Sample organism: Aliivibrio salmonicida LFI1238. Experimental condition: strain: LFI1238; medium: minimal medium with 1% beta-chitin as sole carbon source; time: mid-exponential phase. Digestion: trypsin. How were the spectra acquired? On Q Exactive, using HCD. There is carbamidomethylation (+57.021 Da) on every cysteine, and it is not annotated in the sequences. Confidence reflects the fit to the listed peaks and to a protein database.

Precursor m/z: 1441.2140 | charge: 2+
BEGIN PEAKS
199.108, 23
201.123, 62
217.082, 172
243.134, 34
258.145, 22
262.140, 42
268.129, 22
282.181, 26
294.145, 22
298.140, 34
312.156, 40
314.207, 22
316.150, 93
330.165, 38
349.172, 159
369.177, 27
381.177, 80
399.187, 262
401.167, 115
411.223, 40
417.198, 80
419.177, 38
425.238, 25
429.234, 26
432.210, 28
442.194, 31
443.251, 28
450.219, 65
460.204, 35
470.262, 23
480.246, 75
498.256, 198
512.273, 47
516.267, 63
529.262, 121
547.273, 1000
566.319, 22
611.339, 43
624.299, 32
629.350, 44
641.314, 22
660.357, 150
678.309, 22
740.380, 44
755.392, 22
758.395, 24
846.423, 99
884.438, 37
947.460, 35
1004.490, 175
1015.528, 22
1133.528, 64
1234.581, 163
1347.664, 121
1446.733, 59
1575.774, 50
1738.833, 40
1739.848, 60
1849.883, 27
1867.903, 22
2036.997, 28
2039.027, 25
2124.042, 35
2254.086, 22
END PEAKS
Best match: SEVTVLESGLQYEVLTEGTGEIPTSDK - confident
Formula: C124H201N29O49 | Calculated monoisotopic mass: 2880.4128 Da | Intensity explained: 86% | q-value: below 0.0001 | Species: Aliivibrio salmonicida | Order not shown by the fragments: S1-E2, G9-L10, G20-E21, D26-K27
Annotated peaks:
BEGIN PEAKS
199.108, 23 "internal PT"
201.123, 62 "internal VT"
217.082, 172 "b2"
243.134, 34 "internal LE"
258.145, 22 "internal SGL"
262.140, 42 "y2"
268.129, 22 "unknown"
282.181, 26 "unknown"
294.145, 22 "unknown"
298.140, 34 "b3-H2O"
312.156, 40 "internal EVT-H2O"
314.207, 22 "internal TVL"
316.150, 93 "b3"
330.165, 38 "internal EVT"
349.172, 159 "y3"
369.177, 27 "unknown"
381.177, 80 "unknown"
399.187, 262 "b4-H2O"
401.167, 115 "internal PTSD"
411.223, 40 "unknown"
417.198, 80 "b4"
419.177, 38 "unknown"
425.238, 25 "unknown"
429.234, 26 "internal EVTV"
432.210, 28 "y4-H2O"
442.194, 31 "unknown"
443.251, 28 "internal TVLE"
450.219, 65 "y4"
460.204, 35 "unknown"
470.262, 23 "unknown"
480.246, 75 "unknown"
498.256, 198 "b5-H2O"
512.273, 47 "unknown"
516.267, 63 "b5"
529.262, 121 "y5-H2O"
547.273, 1000 "y5"
566.319, 22 "unknown"
611.339, 43 "b6-H2O"
624.299, 32 "unknown"
629.350, 44 "b6"
641.314, 22 "unknown"
660.357, 150 "y6"
678.309, 22 "unknown"
740.380, 44 "b7-H2O"
755.392, 22 "unknown"
758.395, 24 "b7"
846.423, 99 "y8"
884.438, 37 "b9-H2O"
947.460, 35 "y9"
1004.490, 175 "y10"
1015.528, 22 "b10"
1133.528, 64 "y11"
1234.581, 163 "y12"
1347.664, 121 "y13"
1446.733, 59 "y14"
1575.774, 50 "y15"
1738.833, 40 "y16"
1739.848, 60 "y16 iso1"
1849.883, 27 "y17-NH3"
1867.903, 22 "unknown"
2036.997, 28 "y19"
2039.027, 25 "unknown"
2124.042, 35 "y20"
2254.086, 22 "unknown"
END PEAKS